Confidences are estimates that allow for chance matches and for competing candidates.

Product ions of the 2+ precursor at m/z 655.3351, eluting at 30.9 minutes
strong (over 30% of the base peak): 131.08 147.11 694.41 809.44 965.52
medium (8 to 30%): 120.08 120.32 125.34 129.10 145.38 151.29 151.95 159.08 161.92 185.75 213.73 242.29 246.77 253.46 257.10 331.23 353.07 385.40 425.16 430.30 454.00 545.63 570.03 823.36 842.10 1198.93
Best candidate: SAEGGVDYTVAIK [very high]
Modifications: none; Elemental formula: C57H92N14O21; Monoisotopic mass: 1308.6561 Da; Precursor error: -0.4 ppm; Share of listed intensity explained: 44%; Protein: Regulator of chromosome condensation, RCC1 (Fjoh_1189, A5FKP6); Protein positions: 274-286; Protein's organism: Flavobacterium johnsoniae; Neutral mass: 1308.656 Da; Order not fixed by the main ion series: S1-A2, E3-G4, G5-V6, Y8-T9, A11-I12
Assigned peaks:
  147.11 y1
  331.23 y3
  430.30 y4
  694.41 y6
  809.44 y7
  965.52 y9
  159.08 b2
  129.10 y1-H2O
  131.08 a2

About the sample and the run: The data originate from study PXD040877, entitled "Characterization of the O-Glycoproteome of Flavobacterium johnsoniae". Organism: Flavobacterium johnsoniae UW101. Sample conditions: strain: UW101; extract: SDS-PAGE gel bands, trypsin digest. enzyme=trypsin. The instrument used was Orbitrap Fusion Lumos.